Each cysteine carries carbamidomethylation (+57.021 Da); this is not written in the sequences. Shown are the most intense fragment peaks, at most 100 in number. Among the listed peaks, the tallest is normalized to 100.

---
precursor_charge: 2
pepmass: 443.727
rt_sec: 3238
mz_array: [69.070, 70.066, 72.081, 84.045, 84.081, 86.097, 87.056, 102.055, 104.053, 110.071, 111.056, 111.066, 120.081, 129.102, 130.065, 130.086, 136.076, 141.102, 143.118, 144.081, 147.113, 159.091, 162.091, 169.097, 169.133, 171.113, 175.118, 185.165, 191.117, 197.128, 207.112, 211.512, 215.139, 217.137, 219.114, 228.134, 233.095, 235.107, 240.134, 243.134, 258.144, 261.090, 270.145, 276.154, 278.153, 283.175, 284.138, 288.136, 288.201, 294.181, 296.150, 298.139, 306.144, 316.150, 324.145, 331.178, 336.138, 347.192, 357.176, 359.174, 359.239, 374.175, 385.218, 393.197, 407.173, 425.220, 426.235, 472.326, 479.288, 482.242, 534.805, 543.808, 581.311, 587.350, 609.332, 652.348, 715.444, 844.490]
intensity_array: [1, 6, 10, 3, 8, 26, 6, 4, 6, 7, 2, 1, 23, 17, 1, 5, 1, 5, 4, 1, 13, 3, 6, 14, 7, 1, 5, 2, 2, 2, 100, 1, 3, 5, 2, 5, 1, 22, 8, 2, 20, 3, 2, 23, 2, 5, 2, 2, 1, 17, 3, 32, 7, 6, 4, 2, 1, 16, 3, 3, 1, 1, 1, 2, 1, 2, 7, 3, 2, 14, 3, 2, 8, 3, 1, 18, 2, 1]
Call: SFAVGMFK
Match confidence: 99%
Elemental formula: C42H63N9O10S
Theoretical neutral mass: 885.4419 Da
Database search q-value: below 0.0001
Peak identities: 72.081 -> imm V | 84.081 -> imm K-NH3 | 104.053 -> imm M | 120.081 -> imm F | 129.102 -> y1-H2O | 130.086 -> y1-NH3 | 143.118 -> int(AV-CO) | 147.113 -> y1 | 171.113 -> int(AV) | 191.117 -> int(FA-CO) | 207.112 -> a2 | 219.114 -> int(FA) | 228.134 -> int(AVG) | 235.107 -> b2 | 278.153 -> a3 | 288.136 -> b3-H2O | 294.181 -> y2 | 306.144 -> b3 | 336.138 -> int(GMF) | 359.174 -> int(AVGM) | 425.220 -> y3 | 482.242 -> y4 | 581.311 -> y5 | 652.348 -> y6

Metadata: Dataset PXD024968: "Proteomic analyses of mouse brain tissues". Species: Mus musculus. Tissue proteins run briefly into an SDS-PAGE gel, single band excised, trypsin digested; label-free shotgun LC-MS/MS on a Q Exactive HF; Mascot search against mouse SwissProt. Digestion was done with trypsin. Setup: Q Exactive HF, HCD.